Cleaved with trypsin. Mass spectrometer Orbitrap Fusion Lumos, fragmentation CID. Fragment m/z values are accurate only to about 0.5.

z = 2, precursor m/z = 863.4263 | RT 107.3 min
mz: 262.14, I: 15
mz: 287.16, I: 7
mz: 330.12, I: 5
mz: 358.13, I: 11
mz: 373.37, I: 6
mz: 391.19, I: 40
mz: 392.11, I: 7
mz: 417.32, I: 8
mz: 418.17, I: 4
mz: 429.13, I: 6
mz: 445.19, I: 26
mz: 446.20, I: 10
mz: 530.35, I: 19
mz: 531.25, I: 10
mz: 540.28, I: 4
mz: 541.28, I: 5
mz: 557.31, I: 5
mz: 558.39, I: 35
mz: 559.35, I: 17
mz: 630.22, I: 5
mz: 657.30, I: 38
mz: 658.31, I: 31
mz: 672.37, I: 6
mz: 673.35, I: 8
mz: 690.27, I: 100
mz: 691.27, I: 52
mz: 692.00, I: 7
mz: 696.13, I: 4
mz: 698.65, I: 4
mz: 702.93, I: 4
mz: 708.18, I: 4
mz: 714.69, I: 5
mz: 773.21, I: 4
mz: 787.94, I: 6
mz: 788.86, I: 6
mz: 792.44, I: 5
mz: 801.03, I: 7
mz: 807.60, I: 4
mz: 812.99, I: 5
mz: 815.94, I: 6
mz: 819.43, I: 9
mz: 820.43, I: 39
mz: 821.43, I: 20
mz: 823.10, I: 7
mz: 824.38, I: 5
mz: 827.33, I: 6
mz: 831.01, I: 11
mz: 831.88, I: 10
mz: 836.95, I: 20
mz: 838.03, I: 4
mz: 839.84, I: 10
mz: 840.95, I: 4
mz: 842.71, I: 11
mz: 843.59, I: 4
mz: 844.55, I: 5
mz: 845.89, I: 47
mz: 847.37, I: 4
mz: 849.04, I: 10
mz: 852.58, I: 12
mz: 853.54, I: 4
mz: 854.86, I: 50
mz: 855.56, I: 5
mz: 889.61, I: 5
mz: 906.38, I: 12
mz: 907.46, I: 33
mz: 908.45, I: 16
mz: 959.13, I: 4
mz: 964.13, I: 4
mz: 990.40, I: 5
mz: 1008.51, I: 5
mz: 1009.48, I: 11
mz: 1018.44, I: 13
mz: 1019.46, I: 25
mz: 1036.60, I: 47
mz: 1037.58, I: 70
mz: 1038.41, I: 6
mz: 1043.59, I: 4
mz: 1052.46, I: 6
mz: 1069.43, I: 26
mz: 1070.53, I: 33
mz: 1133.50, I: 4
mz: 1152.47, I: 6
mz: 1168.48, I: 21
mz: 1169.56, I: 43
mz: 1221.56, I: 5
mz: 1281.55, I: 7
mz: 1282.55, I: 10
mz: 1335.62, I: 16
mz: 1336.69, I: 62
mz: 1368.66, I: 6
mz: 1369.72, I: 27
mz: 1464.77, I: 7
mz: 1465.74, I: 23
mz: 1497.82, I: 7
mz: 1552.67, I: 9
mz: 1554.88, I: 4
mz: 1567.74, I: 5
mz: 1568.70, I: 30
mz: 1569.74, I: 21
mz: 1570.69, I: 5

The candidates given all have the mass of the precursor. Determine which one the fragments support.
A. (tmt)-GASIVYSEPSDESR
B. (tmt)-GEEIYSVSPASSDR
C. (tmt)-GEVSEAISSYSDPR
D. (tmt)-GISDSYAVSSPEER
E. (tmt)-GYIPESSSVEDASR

The answer is A, (tmt)-GASIVYSEPSDESR.

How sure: 99%
Peak labels: 262.14 = y2 | 287.16 = b1 | 330.12 = a2 | 358.13 = b2 | 391.19 = y3 | 392.11 = y3 13C | 417.32 = a3 | 445.19 = b3 | 446.20 = b3 13C | 530.35 = a4 | 540.28 = b4-H2O | 558.39 = b4 | 559.35 = b4 13C | 657.30 = b5 | 690.27 = y6 | 691.27 = y6 13C | 792.44 = a6 | 819.43 = y7 | 820.43 = b6 | 821.43 = b6 13C | 854.86 = precursor-H2O(2+) | 889.61 = b7-H2O | 906.38 = y8 | 907.46 = b7 | 908.45 = b7 13C | 1008.51 = a8 | 1018.44 = b8-H2O | 1036.60 = b8 | 1052.46 = y9-NH3 | 1069.43 = y9 | 1133.50 = b9 | 1168.48 = y10 | 1281.55 = y11 | 1335.62 = b11 | 1368.66 = y12 | 1464.77 = b12